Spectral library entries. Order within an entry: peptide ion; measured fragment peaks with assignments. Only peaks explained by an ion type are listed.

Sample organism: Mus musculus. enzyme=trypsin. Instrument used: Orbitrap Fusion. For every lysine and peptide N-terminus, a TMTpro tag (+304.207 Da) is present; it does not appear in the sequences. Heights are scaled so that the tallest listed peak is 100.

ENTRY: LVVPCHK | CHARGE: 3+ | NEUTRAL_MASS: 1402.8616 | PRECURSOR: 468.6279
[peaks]
517.369 = 100 [b2]
418.300 = 89 [b1]
451.322 = 62 [y1]
305.215 = 56 [intact tag]
110.072 = 44 [immonium H]
294.694 = 41 [y2++]
616.437 = 26 [b3]
390.305 = 25 [a1]
788.443 = 23 [y4]
489.373 = 15 [a2]
588.380 = 12 [y2]
346.198 = 11 [y3++]
241.076 = 11 [int(CH)]
394.726 = 10 [y4++]
691.392 = 10 [y3]
588.442 = 9 [a3]
ID confidence: confident, 99%

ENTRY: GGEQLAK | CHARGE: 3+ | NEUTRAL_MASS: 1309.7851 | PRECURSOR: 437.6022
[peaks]
419.259 = 100 [b2]
548.302 = 77 [b3]
451.321 = 70 [y1]
522.359 = 64 [y2]
676.360 = 41 [b4]
520.307 = 32 [a3]
362.237 = 29 [b1]
305.215 = 22 [intact tag]
648.365 = 19 [a4]
391.264 = 8 [a2]
635.444 = 7 [y3]
187.072 = 6 [int(GE)]
334.242 = 4 [a1]
ID confidence: confident, 98%

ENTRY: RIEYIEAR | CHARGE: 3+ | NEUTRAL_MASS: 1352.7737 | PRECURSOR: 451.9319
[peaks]
246.157 = 100 [y2]
175.120 = 60 [y1]
893.476 = 34 [y7]
651.349 = 34 [y5]
136.076 = 28 [immonium Y]
780.392 = 28 [y6]
158.093 = 27 [y1-NH3]
352.226 = 23 [b3++]
488.285 = 19 [y4]
229.131 = 18 [y2-NH3]
375.200 = 15 [y3]
433.758 = 14 [b4++]
686.418 = 12 [b3-NH3]
243.135 = 12 [int(IE)]
557.375 = 11 [b2-NH3]
406.199 = 11 [int(IEY)]
112.087 = 11 [immonium R-NH3]
554.822 = 10 [b6++]
249.161 = 10 [int(YI-CO)]
231.162 = 9 [b1++]
762.381 = 8 [y6-H2O]
490.301 = 5 [b5++]
293.115 = 5 [int(EY)]
358.174 = 5 [y3-NH3]
215.140 = 4 [int(IE-CO)]
849.480 = 4 [b4-NH3]
866.510 = 4 [b4]
277.156 = 4 [int(YI)]
ID confidence: confident, 99%